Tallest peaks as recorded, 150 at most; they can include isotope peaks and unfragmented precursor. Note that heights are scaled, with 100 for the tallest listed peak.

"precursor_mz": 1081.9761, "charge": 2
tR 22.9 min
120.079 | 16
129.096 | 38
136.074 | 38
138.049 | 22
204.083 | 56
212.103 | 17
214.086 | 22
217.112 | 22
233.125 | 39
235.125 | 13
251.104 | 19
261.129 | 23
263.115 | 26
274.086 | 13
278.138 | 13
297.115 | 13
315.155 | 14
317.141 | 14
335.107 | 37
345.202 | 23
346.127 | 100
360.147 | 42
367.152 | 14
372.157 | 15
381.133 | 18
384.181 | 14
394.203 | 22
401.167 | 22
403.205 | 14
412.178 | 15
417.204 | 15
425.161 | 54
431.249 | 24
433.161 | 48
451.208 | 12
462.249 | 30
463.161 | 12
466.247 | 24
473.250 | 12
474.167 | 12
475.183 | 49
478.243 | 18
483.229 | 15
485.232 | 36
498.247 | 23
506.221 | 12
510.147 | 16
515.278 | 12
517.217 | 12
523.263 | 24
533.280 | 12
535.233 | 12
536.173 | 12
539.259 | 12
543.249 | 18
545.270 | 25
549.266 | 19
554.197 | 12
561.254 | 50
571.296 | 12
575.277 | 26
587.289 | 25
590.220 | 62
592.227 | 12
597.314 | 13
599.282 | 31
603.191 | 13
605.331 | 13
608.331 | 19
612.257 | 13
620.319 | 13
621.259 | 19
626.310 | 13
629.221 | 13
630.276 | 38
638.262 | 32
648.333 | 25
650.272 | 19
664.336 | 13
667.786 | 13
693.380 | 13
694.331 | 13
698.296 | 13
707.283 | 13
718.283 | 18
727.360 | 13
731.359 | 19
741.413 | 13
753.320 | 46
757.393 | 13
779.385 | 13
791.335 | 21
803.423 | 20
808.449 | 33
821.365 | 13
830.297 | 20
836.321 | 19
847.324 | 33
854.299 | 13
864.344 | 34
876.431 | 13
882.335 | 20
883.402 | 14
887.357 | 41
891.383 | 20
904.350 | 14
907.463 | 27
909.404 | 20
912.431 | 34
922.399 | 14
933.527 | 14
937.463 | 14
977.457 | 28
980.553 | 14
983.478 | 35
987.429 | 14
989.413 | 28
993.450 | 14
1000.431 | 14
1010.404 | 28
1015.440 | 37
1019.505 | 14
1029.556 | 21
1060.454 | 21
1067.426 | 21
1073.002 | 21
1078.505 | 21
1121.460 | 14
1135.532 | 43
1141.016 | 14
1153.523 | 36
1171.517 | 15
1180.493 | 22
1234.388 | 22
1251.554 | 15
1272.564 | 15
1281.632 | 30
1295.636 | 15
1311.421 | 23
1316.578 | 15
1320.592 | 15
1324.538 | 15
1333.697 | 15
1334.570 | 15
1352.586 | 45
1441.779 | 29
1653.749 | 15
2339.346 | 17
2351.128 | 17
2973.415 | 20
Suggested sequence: YPFDDDEQGLATYSKSPDD, good
Formula: C94H131N21O38; Monoisotopic mass: 2161.8964 Da; Precursor error: +19.1 ppm; Explained intensity: 31%; Cleavages seen: 13 of 18; Protein match: Carboxypeptidase D (CPD, O75976); Location: 679-697; Observed mass: 2161.938 Da
Interpreted peaks: 120.079 immonium F | 136.074 immonium Y | 233.125 a2 | 261.129 b2 | 346.127 y3 | 433.161 y4 | 475.183 internal PFDD | 483.229 y9-H2O^2+ | 543.249 y5-H2O | 561.254 y5 | 590.220 internal PFDDD | 630.276 y6-H2O | 638.262 b5 | 864.344 b7-H2O | 882.335 b7 | 909.404 b16^2+ | 912.431 y8 | 983.478 y9 | 1000.431 y18^2+ | 1010.404 b8 | 1015.440 b18^2+ | 1067.426 b9 | 1073.002 precursor-H2O^2+ | 1078.505 y10-H2O | 1135.532 y11-H2O | 1153.523 y11 | 1180.493 b10 | 1251.554 b11 | 1281.632 y12 | 1334.570 b12-H2O | 1352.586 b12

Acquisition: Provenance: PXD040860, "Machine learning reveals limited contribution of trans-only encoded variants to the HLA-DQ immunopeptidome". The sample material stems from Homo sapiens. Conditions of this sample: run type: fraction series; strain: IHW09075; material: HLA-homozygous B lymphoblastoid cells; medium: RPMI with 15% fetal bovine serum and sodium pyruvate; extract: HLA-DQ-bound peptides (SPVL3 antibody affinity eluate); fraction: RP-HPLC fraction 20. Digestion: none; peptides measured without protease treatment. The data come from TripleTOF 5600.